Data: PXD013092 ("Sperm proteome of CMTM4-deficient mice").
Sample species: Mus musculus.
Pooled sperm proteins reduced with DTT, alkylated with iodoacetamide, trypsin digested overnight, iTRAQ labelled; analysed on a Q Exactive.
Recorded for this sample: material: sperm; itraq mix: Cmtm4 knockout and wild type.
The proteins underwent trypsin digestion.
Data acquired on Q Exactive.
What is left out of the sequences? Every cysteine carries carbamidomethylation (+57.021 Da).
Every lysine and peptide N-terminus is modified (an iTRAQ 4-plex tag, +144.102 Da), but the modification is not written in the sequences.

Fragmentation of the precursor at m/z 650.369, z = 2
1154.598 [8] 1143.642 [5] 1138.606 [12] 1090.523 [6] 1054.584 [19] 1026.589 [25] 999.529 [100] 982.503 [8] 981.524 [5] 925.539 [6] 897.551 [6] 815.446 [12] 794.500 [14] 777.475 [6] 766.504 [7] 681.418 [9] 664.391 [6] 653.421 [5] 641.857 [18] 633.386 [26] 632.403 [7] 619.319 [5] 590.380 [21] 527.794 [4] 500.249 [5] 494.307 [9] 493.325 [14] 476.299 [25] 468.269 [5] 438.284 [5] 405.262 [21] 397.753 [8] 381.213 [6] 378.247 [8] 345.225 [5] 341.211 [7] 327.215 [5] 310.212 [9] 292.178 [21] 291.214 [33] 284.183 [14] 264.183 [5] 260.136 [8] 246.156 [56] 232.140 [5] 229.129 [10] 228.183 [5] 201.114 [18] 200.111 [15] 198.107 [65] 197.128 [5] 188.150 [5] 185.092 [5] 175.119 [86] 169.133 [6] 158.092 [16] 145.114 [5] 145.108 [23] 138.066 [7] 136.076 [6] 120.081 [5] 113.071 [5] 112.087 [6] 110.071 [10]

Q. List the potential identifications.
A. RPSPVLMEAR
Confidence: almost certain, 99%
Next best: none

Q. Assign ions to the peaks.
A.
112.087	immonium R-NH3
145.108	tag ion
158.092	y1-NH3
169.133	internal PV-CO
175.119	y1
185.092	internal PS
197.128	internal PV
229.129	y2-NH3
246.156	y2
310.212	internal PVL
341.211	b5(2+)
381.213	internal PSPV
397.753	b6(2+)
468.269	b3-NH3
527.794	b8(2+)
619.319	y5
641.857	precursor-NH3(2+)
653.421	a5
664.391	b5-NH3
681.418	b5
766.504	a6
777.475	b6-NH3
794.500	b6
815.446	y7
897.551	a7
925.539	b7
981.524	y9-H2O
982.503	y9-NH3
999.529	y9
1026.589	a8
1054.584	b8

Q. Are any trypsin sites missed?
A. No missed sites.

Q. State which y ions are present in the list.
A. y1, y2, y5, y7 and y9.